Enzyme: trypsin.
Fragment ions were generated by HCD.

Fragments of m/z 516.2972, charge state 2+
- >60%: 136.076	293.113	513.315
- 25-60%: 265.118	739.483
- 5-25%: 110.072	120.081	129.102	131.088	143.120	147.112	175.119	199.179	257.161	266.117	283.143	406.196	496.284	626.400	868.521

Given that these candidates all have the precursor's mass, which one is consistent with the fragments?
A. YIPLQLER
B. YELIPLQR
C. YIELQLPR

The peptide is YELIPLQR (B). Compare the matched b and y ions: 2 for A, 8 for B and 6 for C.

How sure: 99%
Fragment assignments: 136.076 [imm Y] | 175.119 [y_1] | 257.161 [y_4^2] | 265.118 [a_2] | 293.113 [b_2] | 406.196 [b_3] | 496.284 [y_4-NH3] | 513.315 [y_4] | 626.400 [y_5] | 739.483 [y_6] | 868.521 [y_7]